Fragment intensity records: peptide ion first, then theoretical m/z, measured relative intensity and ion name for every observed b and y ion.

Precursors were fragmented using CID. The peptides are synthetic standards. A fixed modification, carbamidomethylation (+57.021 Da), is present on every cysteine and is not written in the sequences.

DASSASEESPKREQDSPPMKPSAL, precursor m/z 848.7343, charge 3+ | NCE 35
1079.490	100.0 = b20++
809.353	82.4 = b15++
792.414	75.2 = y14++
927.497	56.7 = y9
1057.015	52.5 = y19++
840.465	44.3 = y8
961.375	39.2 = b10
884.457	34.0 = y16++
1092.534	29.9 = y20++
1013.499	26.8 = y18++
1015.442	25.8 = b19++
1179.566	25.8 = y22++
387.224	23.7 = y4
743.412	21.6 = y7
751.840	20.6 = b14++
777.290	20.6 = b8
948.978	20.6 = y17++
728.367	18.6 = y13++
949.922	16.5 = b18++
1136.050	12.4 = y21++
515.319	10.3 = y5
864.322	10.3 = b9
1128.016	10.3 = b21++
687.810	9.3 = b13++
1042.524	8.2 = y10
646.359	7.2 = y6
1170.582	7.2 = y11
1171.532	7.2 = b22++
585.795	6.2 = y11++
420.736	5.2 = y8++
545.238	5.2 = b11++
901.395	5.2 = b17++
1617.699	5.2 = b15
648.247	4.1 = b7
650.316	4.1 = y12++
1089.469	4.1 = b11
274.103	3.1 = b3
372.210	3.1 = y7++
519.205	3.1 = b6
623.289	3.1 = b12++
852.869	3.1 = b16++
1299.625	3.1 = y12
1704.731	3.1 = b16
361.135	2.1 = b4
432.173	2.1 = b5
521.766	2.1 = y10++
1207.050	2.1 = b23++
1215.084	2.1 = y23++
1245.571	2.1 = b12
258.163	1.0 = y5++
464.252	1.0 = y9++
1374.613	1.0 = b13

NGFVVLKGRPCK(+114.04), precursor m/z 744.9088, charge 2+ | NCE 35
731.362	100.0 = y5
972.541	82.0 = y7
687.887	60.0 = y11++
859.457	58.0 = y6
1071.609	50.0 = y8
971.578	41.0 = b9
518.239	36.0 = y3
319.140	34.0 = b3
418.208	28.0 = b4
614.835	28.0 = b11++
585.842	26.0 = y9++
536.308	23.0 = y8++
659.377	21.0 = y10++
674.340	21.0 = y4
517.277	19.0 = b5
630.361	18.0 = b6
1170.678	13.0 = y9
261.156	10.0 = y1
486.293	10.0 = b9++
815.477	9.0 = b8
486.774	7.0 = y7++
430.232	5.0 = y6++
534.819	5.0 = b10++
1228.662	4.0 = b11
421.186	3.0 = y2
758.456	1.0 = b7
1068.631	1.0 = b10
1317.746	1.0 = y10

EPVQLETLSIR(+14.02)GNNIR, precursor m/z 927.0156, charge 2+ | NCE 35
862.494	100.0 = y15++
573.310	13.0 = y5
813.968	7.0 = y14++
579.341	5.0 = y10++
764.434	5.0 = y13++
1157.675	5.0 = y10
1280.721	5.0 = b11
1678.912	5.0 = b15
726.396	4.0 = b13++
910.488	4.0 = b8
669.375	3.0 = b12++
700.404	3.0 = y12++
797.404	3.0 = b7
567.314	2.0 = b5
743.427	2.0 = y6
839.960	2.0 = b15++
1056.627	2.0 = y9
1110.604	2.0 = b10
1565.828	2.0 = b14
288.203	1.0 = y2
454.230	1.0 = b4
516.289	1.0 = y4
696.356	1.0 = b6
783.418	1.0 = b14++
856.511	1.0 = y7
943.543	1.0 = y8
997.520	1.0 = b9